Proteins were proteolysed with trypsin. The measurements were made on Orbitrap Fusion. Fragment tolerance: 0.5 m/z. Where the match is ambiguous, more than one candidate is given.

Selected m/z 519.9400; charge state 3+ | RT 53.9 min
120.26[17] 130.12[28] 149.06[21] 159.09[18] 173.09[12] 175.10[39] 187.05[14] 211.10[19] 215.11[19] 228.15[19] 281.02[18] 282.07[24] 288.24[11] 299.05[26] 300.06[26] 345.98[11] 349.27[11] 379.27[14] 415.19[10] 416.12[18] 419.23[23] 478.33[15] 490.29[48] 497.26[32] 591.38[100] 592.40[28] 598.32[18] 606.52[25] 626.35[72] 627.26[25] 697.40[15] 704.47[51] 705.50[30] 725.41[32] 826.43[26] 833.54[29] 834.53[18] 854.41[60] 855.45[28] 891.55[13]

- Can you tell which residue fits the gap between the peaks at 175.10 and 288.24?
  The gap equals 113.14 and corresponds to leucine or isoleucine (L/I), which has a residue mass of 113.08.

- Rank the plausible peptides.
  ARPGDEVEITAMIR, probability 99%

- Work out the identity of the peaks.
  [(175.10, "y1"), (288.24, "y2"), (419.23, "y3"), (490.29, "y4"), (591.38, "y5"), (704.47, "y6"), (833.54, "y7"), (228.15, "b2"), (497.26, "b5"), (626.35, "b6"), (725.41, "b7"), (854.41, "b8"), (211.10, "b2-NH3"), (598.32, "a6"), (592.40, "y5 13C"), (627.26, "b6 13C"), (705.50, "y6 13C"), (834.53, "y7 13C"), (855.45, "b8 13C")]

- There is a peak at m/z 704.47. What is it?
  Identity of m/z 704.47: y6 - the last 6 residues (ITAMIR), charge 1+.

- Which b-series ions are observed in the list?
  b2, b5, b6, b7 and b8.

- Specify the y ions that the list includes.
  y1, y2, y3, y4, y5, y6 and y7.